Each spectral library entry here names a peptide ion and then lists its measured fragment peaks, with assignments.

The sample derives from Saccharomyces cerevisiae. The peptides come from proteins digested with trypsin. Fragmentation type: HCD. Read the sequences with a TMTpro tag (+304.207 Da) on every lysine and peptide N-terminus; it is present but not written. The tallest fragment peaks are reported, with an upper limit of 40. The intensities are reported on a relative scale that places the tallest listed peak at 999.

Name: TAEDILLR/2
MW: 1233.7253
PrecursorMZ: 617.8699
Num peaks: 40
175.118 595 y1
176.797 59
178.394 455
199.179 57
230.169 124
233.179 65
271.175 167 y2-NH3
288.202 82 y2
305.214 125 whole tag
361.186 64
384.259 75 y3-NH3
401.286 68 y3
420.733 58
451.319 148
477.300 61 b2
514.369 825 y4
525.262 85
606.341 117 b3
629.396 257 y5
717.317 97
721.366 797 b4
770.392 60
829.474 68 y7
834.451 504 b5
874.923 60
930.518 74
947.533 335 b6
1005.573 90
1056.568 202
1060.574 66
1062.592 87
1072.596 156
1073.592 875
1074.494 88
1074.592 999
1077.602 748
1078.495 94
1079.611 850
1080.493 98
1107.603 88
Certainty: 0.99

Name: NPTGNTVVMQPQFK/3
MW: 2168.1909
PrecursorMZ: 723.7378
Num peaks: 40
120.081 76 immonium F
136.075 88
178.394 138
226.118 142 int QP
230.170 105
305.214 86 whole tag
328.688 126
354.722 81
378.222 136
412.253 186 y4^2+
419.257 377 b1
436.233 688
445.238 583
451.320 397 y1
452.283 74
485.767 274
523.320 126
598.389 537 y2
606.357 138
617.358 200 b3
624.367 355
674.379 169 b4
695.441 79
704.389 132
705.424 75
709.419 92 y3-NH3
726.447 140 y3
753.358 135
788.421 176 b5
823.499 999 y4
867.453 164
871.458 333 b6-H2O
889.469 364 b6
902.489 76
934.531 118 y5-NH3
960.542 86 a7
970.526 93 b7-H2O
988.538 409 b7
1087.605 227 b8
1218.646 76 b9
Certainty: 0.99

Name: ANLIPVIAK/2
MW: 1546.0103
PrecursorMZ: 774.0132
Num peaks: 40
136.075 28
149.517 28
149.526 44
149.531 80
149.536 65
149.546 34
149.550 29
178.393 77
178.399 64
197.128 27 int PV
230.170 101
233.180 36
305.214 87 whole tag
348.256 46 a1
376.251 148 b1
388.287 30
451.320 216 y1
490.294 220 b2
491.278 25
522.356 199 y2
527.354 28
575.383 187 a3
603.378 744 b3
635.441 184 y3
670.426 27
688.467 156 a4
703.429 43
716.462 702 b4
734.510 30 y4
831.561 999 y5
912.582 80 b6
944.645 62 y6
1025.667 42 b7
1096.701 30 b8
1171.773 38 y8
1384.894 30
1385.883 80
1389.743 33
1389.889 54
1391.899 64
Certainty: 0.99